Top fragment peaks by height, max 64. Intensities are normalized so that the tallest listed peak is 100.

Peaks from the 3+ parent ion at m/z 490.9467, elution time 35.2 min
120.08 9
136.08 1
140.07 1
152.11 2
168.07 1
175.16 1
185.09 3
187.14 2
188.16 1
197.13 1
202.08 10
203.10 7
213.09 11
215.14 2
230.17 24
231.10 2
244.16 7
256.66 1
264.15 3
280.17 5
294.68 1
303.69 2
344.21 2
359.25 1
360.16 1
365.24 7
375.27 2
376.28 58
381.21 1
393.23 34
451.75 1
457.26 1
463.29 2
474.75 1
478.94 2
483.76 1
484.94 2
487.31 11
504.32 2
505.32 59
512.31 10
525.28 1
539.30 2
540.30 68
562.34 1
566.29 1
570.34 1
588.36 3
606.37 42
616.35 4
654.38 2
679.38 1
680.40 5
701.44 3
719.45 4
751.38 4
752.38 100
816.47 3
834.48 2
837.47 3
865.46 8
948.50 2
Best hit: (tmt)-YFPDLTEK(tmt) (0.99)
Chemical formula: C64[13C]8H109N11[15N]2O19; Precursor error: +0.7 ppm; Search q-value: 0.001; Protein: Ribosomal RNA small subunit methyltransferase G (rsmG, A0A3G5Z4J4); Precursor neutral mass: 1469.818 Da; Residues whose order the peaks leave open: none
Fragment ions: 120.08 is imm(F) | 136.08 is imm(Y) | 185.09 is internal PD-CO | 187.14 is internal LT-CO | 197.13 is internal LT-H2O | 203.10 is internal TE-CO | 213.09 is internal PD | 215.14 is internal LT | 230.17 is whole tag | 231.10 is internal TE | 244.16 is y2-H2O++ | 294.68 is y3-H2O++ | 303.69 is y3++ | 359.25 is y1-NH3 | 360.16 is internal FPD | 365.24 is a1 | 376.28 is y1 | 393.23 is b1 | 457.26 is y6-H2O++ | 484.94 is precursor-H2O+++ | 487.31 is y2-H2O | 505.32 is y2 | 512.31 is a2 | 540.30 is b2 | 588.36 is y3-H2O | 606.37 is y3 | 701.44 is y4-H2O | 719.45 is y4 | 752.38 is b4 | 816.47 is y5-H2O | 834.48 is y5 | 837.47 is a5 | 865.46 is b5 | 948.50 is b6-H2O

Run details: The biological material was derived from Chryseobacterium sp. P567. Experimental condition: strain: WX1; material: cells; time: 24 h; medium: doxycycline degradation medium. Peptides were produced with trypsin as the protease. Data were collected with HCD fragmentation on Orbitrap Exploris 480.